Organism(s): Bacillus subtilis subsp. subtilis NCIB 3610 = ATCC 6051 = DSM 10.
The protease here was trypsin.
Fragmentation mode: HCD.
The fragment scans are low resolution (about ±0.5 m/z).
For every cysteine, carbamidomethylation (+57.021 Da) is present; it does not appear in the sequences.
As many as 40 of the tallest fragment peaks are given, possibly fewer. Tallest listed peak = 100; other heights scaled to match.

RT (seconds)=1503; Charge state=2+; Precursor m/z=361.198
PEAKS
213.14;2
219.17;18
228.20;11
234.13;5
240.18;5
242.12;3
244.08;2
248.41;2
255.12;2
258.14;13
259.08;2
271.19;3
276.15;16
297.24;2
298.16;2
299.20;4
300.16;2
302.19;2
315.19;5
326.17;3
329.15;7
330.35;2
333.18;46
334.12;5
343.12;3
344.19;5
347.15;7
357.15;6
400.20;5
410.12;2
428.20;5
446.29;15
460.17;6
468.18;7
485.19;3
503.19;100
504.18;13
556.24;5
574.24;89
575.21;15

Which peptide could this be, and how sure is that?
1. FAGLGEK 99%

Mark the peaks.
333.18 → y(3)
503.19 → y(5)
574.24 → y(6)
219.17 → b(2)
315.19 → y(3)-H2O
485.19 → y(5)-H2O
556.24 → y(6)-H2O
258.14 → b(3)-H2O or y(2)-H2O
276.15 → b(3) or y(2)
446.29 → y(4) or b(5)
504.18 → y(5) 13C

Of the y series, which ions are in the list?
y3, y5 and y6.

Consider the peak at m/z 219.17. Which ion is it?
At m/z 219.17 the ion is b(2), which denotes the first 2 residues (FA), charge 1+.

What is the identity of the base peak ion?
Peak m/z 503.19 -> y(5): the last 5 residues (GLGEK), charge 1+.

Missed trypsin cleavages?
Missed sites: 0.